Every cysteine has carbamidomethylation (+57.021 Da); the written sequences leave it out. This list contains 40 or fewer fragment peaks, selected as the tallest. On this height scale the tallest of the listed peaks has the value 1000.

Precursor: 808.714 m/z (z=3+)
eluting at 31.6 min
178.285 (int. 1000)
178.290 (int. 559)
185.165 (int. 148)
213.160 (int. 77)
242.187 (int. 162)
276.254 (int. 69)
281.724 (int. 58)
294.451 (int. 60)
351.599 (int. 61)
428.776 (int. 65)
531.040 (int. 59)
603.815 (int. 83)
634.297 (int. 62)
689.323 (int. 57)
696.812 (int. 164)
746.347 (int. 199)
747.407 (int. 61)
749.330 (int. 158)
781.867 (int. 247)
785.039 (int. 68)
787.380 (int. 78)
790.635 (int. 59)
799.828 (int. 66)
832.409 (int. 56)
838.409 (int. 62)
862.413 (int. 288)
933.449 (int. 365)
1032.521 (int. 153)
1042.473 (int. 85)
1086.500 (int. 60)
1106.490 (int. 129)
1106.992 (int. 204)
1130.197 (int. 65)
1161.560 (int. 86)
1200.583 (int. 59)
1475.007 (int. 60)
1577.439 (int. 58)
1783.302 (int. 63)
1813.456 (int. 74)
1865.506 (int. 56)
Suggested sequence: VIEGDKNVNM[Oxidation]M[Oxidation]EVAIDEACVR
How sure: 0.90
Molecular formula: C98H166N28O37S3; Theoretical neutral mass: 2423.1131 Da; Backbone bonds with an ion: 7 of 20; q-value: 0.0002; Measured neutral mass: 2423.120 Da; Stretches of unproven order: V1-I2, E3-M11, E17-R21
Explained peaks: 185.165 (a2), 213.160 (b2), 634.297 (y5), 696.812 (b12++), 746.347 (b13++), 749.330 (y6), 781.867 (b14++), 787.380 (p-CH4SO+++), 838.409 (b15++), 862.413 (y7), 933.449 (y8), 1032.521 (y9), 1106.490 (y19++), 1106.992 (y19++ iso1), 1161.560 (y10)

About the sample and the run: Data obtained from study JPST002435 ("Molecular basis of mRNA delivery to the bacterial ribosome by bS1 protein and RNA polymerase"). The sample material stems from Escherichia coli. Digestion: trypsin. These are HCD spectra acquired on Orbitrap Fusion Lumos.